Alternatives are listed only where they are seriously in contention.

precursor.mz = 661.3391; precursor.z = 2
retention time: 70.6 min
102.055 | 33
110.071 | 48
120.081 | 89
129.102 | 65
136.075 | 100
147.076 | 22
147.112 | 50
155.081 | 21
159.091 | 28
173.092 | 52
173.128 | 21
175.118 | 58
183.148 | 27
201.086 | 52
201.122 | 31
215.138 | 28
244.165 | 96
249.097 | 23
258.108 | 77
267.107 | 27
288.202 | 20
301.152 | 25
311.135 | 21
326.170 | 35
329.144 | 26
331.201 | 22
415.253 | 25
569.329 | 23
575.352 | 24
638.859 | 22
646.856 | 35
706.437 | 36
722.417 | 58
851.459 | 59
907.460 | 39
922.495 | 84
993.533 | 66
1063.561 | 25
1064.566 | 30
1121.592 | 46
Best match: AEGAAAEFSSLLR
ID confidence: almost certain, 99%
Modifications: none
Calculated monoisotopic mass: 1320.6674 Da
Error: -2.8 ppm
Matched intensity: 52%
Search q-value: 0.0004
From protein: Solute carrier family 35 member F2 (SLC35F2, Q8IXU6)
Observed mass: 1320.664 Da
Termini: one end was not made by the enzyme
Fragment annotation: imm(F) at 120.08; y8 at 922.50; b3 at 258.11; y9 at 993.53; y7 at 851.46; y6 at 722.42; y1 at 175.12; b2 at 201.09; a2 at 173.09; y11 at 1121.59; imm(E) at 102.06; int(SL) at 201.12; y10 at 1064.57; b4 at 329.14; a4 at 301.15; y5 at 575.35; b4-H2O at 311.14; int(SL-CO) at 173.13; y2 at 288.20

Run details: Source species: Homo sapiens. The sample: material: cells; treatment: bait: FLAG-S-USP46; extract: tandem affinity purification (anti-FLAG then S-protein). Proteins were proteolysed with trypsin. Acquisition: HCD on Q Exactive.